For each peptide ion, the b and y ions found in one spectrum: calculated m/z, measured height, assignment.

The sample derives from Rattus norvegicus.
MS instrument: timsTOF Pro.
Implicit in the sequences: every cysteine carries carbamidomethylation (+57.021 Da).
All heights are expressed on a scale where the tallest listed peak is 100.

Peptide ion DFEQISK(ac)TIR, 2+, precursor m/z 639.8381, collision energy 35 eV
263.103	47	b2
288.203	45	y2
389.251	100	y3
392.145	50	b3
520.204	43	b4
559.356	68	y4
633.288	59	b5
646.388	81	y5
720.320	57	b6
759.472	69	y6
887.531	43	y7
1016.573	70	y8

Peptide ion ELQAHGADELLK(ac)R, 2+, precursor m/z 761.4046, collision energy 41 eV
345.224	24	y2
371.193	20	b3
442.230	18	b4
571.393	21	y4
579.289	35	b5
636.310	23	b6
700.435	46	y5
707.347	15	b7
815.462	36	y6
822.374	21	b8
886.499	39	y7
943.521	100	y8
951.417	12	b9
1064.501	14	b10
1080.580	31	y9
1151.617	4	y10
1177.585	17	b11
1279.675	31	y11
1347.690	33	b12

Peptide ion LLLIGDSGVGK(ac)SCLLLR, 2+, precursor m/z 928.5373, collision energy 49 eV
227.175	60	b2
288.203	22	y2
340.259	51	b3
401.287	100	y3
453.344	40	b4
510.365	34	b5
514.371	42	y4
625.392	53	b6
674.402	18	y5
712.424	34	b7
761.434	62	y6
769.445	53	b8
868.514	47	b9
925.535	21	b10
931.539	37	y7
988.561	74	y8
1087.629	31	y9
1144.651	76	y10
1182.673	29	b12
1231.683	65	y11
1342.703	7	b13
1346.710	40	y12
1403.731	56	y13
1516.815	8	y14

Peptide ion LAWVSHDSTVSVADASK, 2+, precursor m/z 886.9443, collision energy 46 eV
234.145	39	y2
305.182	39	y3
371.208	100	b3
420.209	48	y4
470.276	31	b4
491.246	27	y5
557.308	50	b5
590.314	25	y6
677.346	34	y7
694.367	25	b6
776.415	35	y8
809.394	29	b7
877.463	15	y9
896.426	5	b8
964.495	28	y10
997.474	50	b9
1079.521	26	y11
1096.542	11	b10
1183.574	13	b11
1216.580	40	y12
1282.643	16	b12
1303.612	38	y13
1353.680	12	b13
1402.681	16	y14
1468.707	19	b14

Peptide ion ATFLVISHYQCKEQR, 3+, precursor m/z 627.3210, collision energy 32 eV
433.245	68	b4
506.237	94	y7^2
574.767	70	y8^2
724.359	100	y11^2
724.871	99	b12^2
780.901	56	y12^2
789.393	78	b13^2
848.404	78	y6
854.435	53	y13^2
1011.468	67	y7
1235.559	78	y9

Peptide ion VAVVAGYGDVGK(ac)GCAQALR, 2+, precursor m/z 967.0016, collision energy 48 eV
270.181	43	b3
359.240	69	y3
369.250	21	b4
440.287	41	b5
487.299	55	y4
497.308	36	b6
558.336	56	y5
660.372	80	b7
717.393	34	b8
718.366	34	y6
775.388	100	y7
832.420	32	b9
931.488	18	b10
945.493	51	y8
988.510	12	b11
1002.515	75	y9
1101.583	16	y10
1158.615	40	b12
1216.610	35	y11
1273.632	37	y12
1375.667	48	b14
1493.717	26	y14
1564.754	27	y15
1663.822	14	y16

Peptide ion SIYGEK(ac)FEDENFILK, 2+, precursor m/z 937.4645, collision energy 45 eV
364.187	58	b3
373.281	67	y3
520.349	100	y4
550.251	66	b5
634.392	34	y5
720.356	57	b6
763.435	94	y6
867.425	53	b7
878.462	75	y7
996.467	34	b8
1007.504	65	y8
1154.573	67	y9
1324.678	36	y10
1453.721	40	y11
1510.742	44	y12

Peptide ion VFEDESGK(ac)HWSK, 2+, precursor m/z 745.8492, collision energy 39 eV
234.145	73	y2
247.144	66	b2
376.187	100	b3
420.224	66	y3
491.214	79	b4
557.283	82	y4
620.256	62	b5
727.389	70	y5
784.410	100	y6
871.442	75	y7
1000.485	30	y8
1071.474	49	b9
1115.512	54	y9
1244.554	19	y10
1257.553	43	b10
1344.585	26	b11
1391.623	56	y11

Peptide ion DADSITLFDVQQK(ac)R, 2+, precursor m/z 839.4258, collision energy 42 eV
302.098	39	b3
345.224	19	y2
389.130	41	b4
473.283	25	y3
502.214	45	b5
601.342	14	y4
603.262	100	b6
700.410	35	y5
716.346	25	b7
815.437	49	y6
863.415	15	b8
962.505	59	y7
978.441	19	b9
1075.589	49	y8
1077.510	12	b10
1176.637	51	y9
1205.568	18	b11
1289.721	9	y10
1376.753	16	y11
1503.733	17	b13

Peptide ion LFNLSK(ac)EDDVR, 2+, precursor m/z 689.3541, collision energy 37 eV
261.160	25	b2
274.187	50	y2
375.203	33	b3
389.214	29	y3
488.287	29	b4
504.241	35	y4
575.319	31	b5
633.284	47	y5
745.424	25	b6
803.389	45	y6
874.467	30	b7
890.421	100	y7
1003.505	28	y8
1117.548	49	y9
1203.589	26	b10
1264.617	10	y10

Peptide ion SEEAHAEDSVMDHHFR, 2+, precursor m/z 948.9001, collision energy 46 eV
322.187	36	y2
459.246	69	y3
554.221	43	b5
596.305	47	y4
625.258	67	b6
711.332	82	y5
754.300	60	b7
842.373	100	y6
869.327	61	b8
956.359	47	b9
1028.473	57	y8
1272.543	48	y10
1343.580	20	y11
1575.613	31	b14

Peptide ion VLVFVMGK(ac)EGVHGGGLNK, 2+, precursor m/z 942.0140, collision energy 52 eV
213.160	80	b2
312.228	76	b3
431.261	19	y4
459.297	69	b4
488.283	56	y5
545.304	77	y6
558.365	17	b5
682.363	100	y7
746.427	6	b7
781.432	70	y8
838.453	52	y9
967.496	32	y10
1045.575	32	b9
1102.597	38	b10
1137.601	15	y11
1194.623	47	y12
1325.663	15	y13
1338.724	53	b12
1395.745	23	b13
1424.731	23	y14
1571.800	33	y15

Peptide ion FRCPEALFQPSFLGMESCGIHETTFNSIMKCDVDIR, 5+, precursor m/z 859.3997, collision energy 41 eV
288.203	18	y2
437.716	53	b7^2
464.207	29	b3
502.298	67	y4
511.250	57	b8^2
518.749	33	y8^2
575.279	60	b9^2
690.303	28	b5
761.340	58	b6
777.356	6	y6
797.398	58	b13^2
799.887	38	y13^2
850.411	100	y14^2
874.424	78	b7
905.451	17	y7
914.932	35	y15^2
983.461	29	y16^2
999.466	37	b17^2
1021.492	11	b8
1036.491	38	y8
1149.551	25	b9
1149.575	51	y9
1192.046	39	y20^2
1256.567	44	y21^2
1350.598	25	y23^2
1407.140	31	y24^2
1480.674	29	y25^2
1598.766	41	y13

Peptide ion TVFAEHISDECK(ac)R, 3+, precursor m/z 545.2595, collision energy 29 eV
348.192	21	b3
418.682	49	y6^2
505.255	9	y3
543.753	56	y8^2
608.275	40	y9^2
634.298	27	y4
643.793	48	y10^2
685.330	20	b6
717.328	100	y11^2
749.325	18	y5
766.862	36	y12^2
836.357	4	y6
949.441	18	y7
1086.500	29	y8
1215.542	16	y9